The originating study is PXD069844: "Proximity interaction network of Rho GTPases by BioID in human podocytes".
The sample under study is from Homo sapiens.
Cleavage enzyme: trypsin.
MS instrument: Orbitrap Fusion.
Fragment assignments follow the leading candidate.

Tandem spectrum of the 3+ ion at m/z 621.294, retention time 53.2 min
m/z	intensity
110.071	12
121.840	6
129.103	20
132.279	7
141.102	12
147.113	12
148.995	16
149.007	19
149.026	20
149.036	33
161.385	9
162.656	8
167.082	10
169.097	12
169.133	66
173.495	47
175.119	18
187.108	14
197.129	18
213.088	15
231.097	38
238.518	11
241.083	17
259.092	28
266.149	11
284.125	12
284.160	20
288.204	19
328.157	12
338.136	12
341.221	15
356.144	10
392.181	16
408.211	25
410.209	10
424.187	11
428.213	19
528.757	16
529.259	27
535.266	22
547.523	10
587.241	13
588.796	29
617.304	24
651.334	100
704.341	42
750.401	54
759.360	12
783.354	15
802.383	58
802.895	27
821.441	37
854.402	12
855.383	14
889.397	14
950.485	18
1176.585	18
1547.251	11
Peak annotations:
y1 +K 147.113
y4 +SSS 408.211
y6 +GK(cm) 651.334
y7 +V 750.401
y8 +A 821.441
y9 +E 950.485
y11 +PE 1176.585
y11++ 588.796
y12++ +G 617.304
y14++ +SS 704.341
y16+++ +PV 535.266
b2 +EE 259.092
b3 +P 356.144
b8 783.354
y1-H2O 129.103
b2-H2O 241.083
b3-H2O 338.136
a2 231.097
int VS-H2O 169.097
int PV-CO 169.133
int VS 187.108
int PV 197.129
int PVS-H2O 266.149
int GPE 284.125
int PVS 284.160
int PVSSG 428.213
Peptide: EEPVSSGPEEAVGK(cm)SSSK
Est. probability: 75%
Competing matches: another sequence or form [25%]
Observed mass: 1860.860 Da